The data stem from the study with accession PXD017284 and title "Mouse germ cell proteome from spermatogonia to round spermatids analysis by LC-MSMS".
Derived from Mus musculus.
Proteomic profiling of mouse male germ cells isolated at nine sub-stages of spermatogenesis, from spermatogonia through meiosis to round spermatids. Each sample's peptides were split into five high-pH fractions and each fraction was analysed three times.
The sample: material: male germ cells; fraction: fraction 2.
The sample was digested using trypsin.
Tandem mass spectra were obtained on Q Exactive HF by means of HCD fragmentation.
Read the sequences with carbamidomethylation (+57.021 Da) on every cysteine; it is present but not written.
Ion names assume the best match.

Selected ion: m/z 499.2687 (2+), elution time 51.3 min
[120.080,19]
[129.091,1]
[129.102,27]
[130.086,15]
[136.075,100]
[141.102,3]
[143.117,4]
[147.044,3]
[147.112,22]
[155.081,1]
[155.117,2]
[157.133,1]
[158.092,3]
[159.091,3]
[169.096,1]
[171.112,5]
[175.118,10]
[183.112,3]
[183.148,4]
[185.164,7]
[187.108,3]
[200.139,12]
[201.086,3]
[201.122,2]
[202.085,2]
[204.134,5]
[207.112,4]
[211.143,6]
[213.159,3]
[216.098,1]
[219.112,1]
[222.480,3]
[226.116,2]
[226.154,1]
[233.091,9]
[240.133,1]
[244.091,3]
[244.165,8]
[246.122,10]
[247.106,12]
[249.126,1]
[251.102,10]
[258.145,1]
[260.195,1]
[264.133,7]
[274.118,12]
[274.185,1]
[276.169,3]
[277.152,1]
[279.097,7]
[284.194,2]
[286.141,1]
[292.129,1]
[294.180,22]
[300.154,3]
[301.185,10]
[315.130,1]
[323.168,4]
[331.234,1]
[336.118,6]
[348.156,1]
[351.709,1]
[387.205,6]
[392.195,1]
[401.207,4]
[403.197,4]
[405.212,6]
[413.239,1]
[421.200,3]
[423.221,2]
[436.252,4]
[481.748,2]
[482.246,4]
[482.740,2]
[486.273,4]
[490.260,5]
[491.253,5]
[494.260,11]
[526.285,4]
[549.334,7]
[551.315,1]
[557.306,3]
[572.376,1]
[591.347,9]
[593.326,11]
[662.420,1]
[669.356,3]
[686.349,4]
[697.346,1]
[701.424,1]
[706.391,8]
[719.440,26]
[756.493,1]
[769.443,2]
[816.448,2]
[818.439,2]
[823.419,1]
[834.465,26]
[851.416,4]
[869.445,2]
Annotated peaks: {"147.11": "y1", "294.18": "y2", "423.22": "y3", "494.26": "y4", "593.33": "y5", "292.13": "b2", "405.21": "b3", "129.10": "y1-H2O", "130.09": "y1-NH3", "276.17": "y2-H2O", "277.15": "y2-NH3", "274.12": "b2-H2O", "387.21": "b3-H2O", "486.27": "b4-H2O", "557.31": "b5-H2O", "686.35": "b6-H2O", "264.13": "a2", "490.26": "precursor-H2O^2", "143.12": "internal VA-CO", "171.11": "internal VA", "185.16": "internal IV-CO", "201.09": "internal AE", "213.16": "internal IV", "284.19": "internal IVA", "300.15": "internal VAE", "348.16": "internal AEF", "413.24": "internal IVAE", "120.08": "imm F", "136.08": "imm Y"}
Interpretation: QYIVAEFK
Conf.: 99%
Elemental formula: C48H72N10O13
Bond coverage: 6 of 7
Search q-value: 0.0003
Source protein: Tripartite motif-containing protein 26 (Trim26, Q99PN3)
Position in protein: 186-193
Precursor neutral mass: 996.523 Da
Stretches of unproven order: Q1-Y2